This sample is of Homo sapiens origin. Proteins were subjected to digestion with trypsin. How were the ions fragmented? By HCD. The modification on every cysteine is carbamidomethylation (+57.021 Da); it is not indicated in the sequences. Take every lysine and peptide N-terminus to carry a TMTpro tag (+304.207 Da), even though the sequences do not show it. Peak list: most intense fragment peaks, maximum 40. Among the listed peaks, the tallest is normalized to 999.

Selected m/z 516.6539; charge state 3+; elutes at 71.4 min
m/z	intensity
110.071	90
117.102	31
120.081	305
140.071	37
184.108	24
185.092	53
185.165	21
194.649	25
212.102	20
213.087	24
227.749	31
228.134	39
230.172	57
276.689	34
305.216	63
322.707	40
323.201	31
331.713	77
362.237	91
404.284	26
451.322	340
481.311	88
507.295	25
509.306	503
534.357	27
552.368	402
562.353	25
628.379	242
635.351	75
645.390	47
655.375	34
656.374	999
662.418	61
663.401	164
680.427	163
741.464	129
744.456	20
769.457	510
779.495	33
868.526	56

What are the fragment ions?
[(451.322, "y1"), (552.368, "y2"), (276.689, "y2++"), (680.427, "y3"), (779.495, "y4"), (362.237, "b1"), (509.306, "b2"), (656.374, "b3"), (769.457, "b4"), (868.526, "b5"), (534.357, "y2-H2O"), (662.418, "y3-H2O"), (663.401, "y3-NH3"), (331.713, "y3-H2O++"), (481.311, "a2"), (628.379, "a3"), (741.464, "a4"), (228.134, "int. VQ"), (507.295, "int. FFLV"), (120.081, "F immonium"), (305.216, "cleaved tag")]

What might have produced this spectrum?
GFFLVQTK (prob. 99%)

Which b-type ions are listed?
b1, b2, b3, b4 and b5.

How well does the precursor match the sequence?
m/z (calc) = 516.6529; error = +2.0 ppm.

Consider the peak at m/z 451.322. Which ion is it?
m/z 451.322 is y1: the last residue (K), charge 1+.